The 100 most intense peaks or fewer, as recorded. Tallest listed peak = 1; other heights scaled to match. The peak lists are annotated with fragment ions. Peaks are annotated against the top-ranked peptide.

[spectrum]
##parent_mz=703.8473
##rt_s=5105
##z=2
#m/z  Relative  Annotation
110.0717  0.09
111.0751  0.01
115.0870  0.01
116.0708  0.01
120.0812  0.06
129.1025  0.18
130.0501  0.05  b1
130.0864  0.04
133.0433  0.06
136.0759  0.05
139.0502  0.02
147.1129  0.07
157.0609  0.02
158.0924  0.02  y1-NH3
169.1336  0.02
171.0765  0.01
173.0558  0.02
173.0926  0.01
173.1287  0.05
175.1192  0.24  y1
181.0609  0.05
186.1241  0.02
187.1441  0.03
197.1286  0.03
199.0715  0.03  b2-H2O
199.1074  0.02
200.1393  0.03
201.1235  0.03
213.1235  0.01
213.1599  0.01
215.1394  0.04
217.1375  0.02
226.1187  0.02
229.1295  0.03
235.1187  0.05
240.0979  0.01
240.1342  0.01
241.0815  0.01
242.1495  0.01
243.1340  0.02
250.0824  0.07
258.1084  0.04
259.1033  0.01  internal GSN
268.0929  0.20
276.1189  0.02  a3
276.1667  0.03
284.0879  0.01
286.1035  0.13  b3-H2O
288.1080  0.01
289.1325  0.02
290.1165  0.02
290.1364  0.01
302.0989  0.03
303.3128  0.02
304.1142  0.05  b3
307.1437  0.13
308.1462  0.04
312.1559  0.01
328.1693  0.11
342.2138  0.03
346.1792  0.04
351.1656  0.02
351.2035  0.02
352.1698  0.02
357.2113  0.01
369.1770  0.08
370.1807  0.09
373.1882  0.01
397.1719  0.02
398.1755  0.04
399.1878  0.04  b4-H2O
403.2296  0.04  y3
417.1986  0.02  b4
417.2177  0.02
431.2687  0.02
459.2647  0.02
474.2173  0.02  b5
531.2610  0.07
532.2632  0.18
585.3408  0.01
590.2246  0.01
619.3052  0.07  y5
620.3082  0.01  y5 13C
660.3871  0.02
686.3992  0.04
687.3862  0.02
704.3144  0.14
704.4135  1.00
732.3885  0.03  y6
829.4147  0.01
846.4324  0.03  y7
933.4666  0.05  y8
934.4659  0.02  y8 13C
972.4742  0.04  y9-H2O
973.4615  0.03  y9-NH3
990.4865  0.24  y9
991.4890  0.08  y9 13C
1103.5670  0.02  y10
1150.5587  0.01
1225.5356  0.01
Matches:
1. (ac)-SSSLGSNLSELDR	99%
Modifications: acetylation on the N-terminus | Chemical formula: C56H95N17O25 | Calculated monoisotopic mass: 1405.6685 Da | Mass error: +8.2 ppm | Share of listed intensity explained: 25% | Cleavages seen: 9 of 12 | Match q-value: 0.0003 | Protein match: Paxillin (Pxn, Q8VI36) | Location: 135-147

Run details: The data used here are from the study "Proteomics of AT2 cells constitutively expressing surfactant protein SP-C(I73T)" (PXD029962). The analysed material came from Mus musculus. Recorded for this sample: strain: C57BL/6J; material: isolated lung alveolar type 2 cells; genotype: Sftpc I73T knock-in with Emc3 deletion in AT2 cells (I73T/CreERT;Emc3 flox/flox). Protein cleavage by trypsin. Instrument = Q Exactive HF; fragmentation = HCD.